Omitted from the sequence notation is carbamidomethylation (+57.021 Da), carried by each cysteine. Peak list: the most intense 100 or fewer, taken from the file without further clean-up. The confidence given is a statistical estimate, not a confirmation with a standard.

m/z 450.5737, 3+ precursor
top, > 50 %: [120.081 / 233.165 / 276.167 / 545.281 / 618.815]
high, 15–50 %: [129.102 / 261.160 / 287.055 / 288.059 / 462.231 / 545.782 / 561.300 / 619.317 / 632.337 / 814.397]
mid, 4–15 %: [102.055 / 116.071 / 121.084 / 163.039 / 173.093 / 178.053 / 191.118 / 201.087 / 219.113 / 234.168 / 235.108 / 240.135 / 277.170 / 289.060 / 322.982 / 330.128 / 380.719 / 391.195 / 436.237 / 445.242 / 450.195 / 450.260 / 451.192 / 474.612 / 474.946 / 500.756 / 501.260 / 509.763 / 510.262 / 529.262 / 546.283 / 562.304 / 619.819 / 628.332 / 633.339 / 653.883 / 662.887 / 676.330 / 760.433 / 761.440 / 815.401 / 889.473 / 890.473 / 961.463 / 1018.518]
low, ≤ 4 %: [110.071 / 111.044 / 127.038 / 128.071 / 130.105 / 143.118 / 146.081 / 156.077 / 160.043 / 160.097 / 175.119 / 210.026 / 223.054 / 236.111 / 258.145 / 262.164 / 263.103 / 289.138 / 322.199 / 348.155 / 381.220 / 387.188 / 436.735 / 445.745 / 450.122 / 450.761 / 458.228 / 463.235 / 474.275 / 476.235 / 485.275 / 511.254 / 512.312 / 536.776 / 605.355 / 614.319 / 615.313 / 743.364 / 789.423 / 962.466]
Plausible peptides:
- LFAEEKAVADTR 0.99
Modified residues: none; Formula: C59H96N16O20; Calculated monoisotopic mass: 1348.6987 Da; Explained intensity: 72%; Backbone bonds with an ion: 11 of 11; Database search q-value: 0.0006; Species: Homo sapiens; Neutral mass: 1348.699 Da; Order not shown by the fragments: none
Fragment ions: 102.055 Imm-E; 120.081 Imm-F; 121.084 Imm-F isotope; 173.093 internal AE-CO; 175.119 y1; 191.118 internal FA-CO; 201.087 internal AE; 219.113 internal FA; 233.165 a2; 234.168 a2 isotope; 240.135 internal EK-H2O; 258.145 internal EK; 261.160 b2; 262.164 b2 isotope; 276.167 y2; 277.170 y2 isotope; 330.128 internal AEE; 348.155 internal FAE; 380.719 y7^2; 381.220 y7^2 isotope; 387.188 internal EEK; 391.195 y3; 436.237 b8-NH3^2; 436.735 b8-NH3^2 isotope; 445.242 y8^2; 445.745 y8^2 isotope; 458.228 internal AEEK; 462.231 y4; 463.235 y4 isotope; 500.756 y9-H2O^2; 501.260 y9-H2O^2 isotope; 509.763 y9^2; 510.262 y9^2 isotope; 529.262 b10-NH3^2; 545.281 y10^2; 545.782 y10^2 isotope; 546.283 y10^2 2nd isotope; 561.300 y5; 562.304 y5 isotope; 615.313 y6-NH3; 618.815 y11^2; 619.317 y11^2 isotope; 619.819 y11^2 2nd isotope; 632.337 y6; 633.339 y6 isotope; 760.433 y7; 761.440 y7 isotope; 789.423 b7; 889.473 y8; 890.473 y8 isotope; 1018.518 y9

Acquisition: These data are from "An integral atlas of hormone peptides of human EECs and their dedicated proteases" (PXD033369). Biological source: Homo sapiens. Sample details: genotype: CPE knockout. Enzyme field: none; sample not digested. MS instrument: Orbitrap Exploris 480.